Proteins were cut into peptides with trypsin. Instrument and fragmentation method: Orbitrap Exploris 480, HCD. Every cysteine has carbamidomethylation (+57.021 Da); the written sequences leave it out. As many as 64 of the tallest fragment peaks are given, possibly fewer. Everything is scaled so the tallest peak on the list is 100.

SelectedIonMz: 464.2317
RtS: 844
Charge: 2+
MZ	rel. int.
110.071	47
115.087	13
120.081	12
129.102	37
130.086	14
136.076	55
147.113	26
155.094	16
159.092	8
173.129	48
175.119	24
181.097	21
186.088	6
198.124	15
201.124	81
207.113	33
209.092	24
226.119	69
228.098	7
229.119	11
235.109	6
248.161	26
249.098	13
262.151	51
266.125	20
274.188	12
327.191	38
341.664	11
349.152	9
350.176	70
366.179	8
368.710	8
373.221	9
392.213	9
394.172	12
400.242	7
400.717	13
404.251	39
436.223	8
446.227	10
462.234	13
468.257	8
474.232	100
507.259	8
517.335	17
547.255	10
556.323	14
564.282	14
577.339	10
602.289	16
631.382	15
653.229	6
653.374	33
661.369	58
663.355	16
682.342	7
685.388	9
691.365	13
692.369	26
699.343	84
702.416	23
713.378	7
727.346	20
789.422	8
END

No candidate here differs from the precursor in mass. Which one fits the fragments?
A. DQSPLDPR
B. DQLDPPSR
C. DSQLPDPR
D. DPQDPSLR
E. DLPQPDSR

E = DLPQPDSR. b and y ions matched in the spectrum: 1 for A, 2 for B, 1 for C, 1 for D and 7 for E.

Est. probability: 0.95
Peak identities: 175.119: y(1), 201.124: a(2), 229.119: b(2), 262.151: y(2), 341.664: y(6)-NH3++, 350.176: y(6)++, 436.223: b(4)-H2O, 474.232: y(4), 602.289: y(5), 699.343: y(6)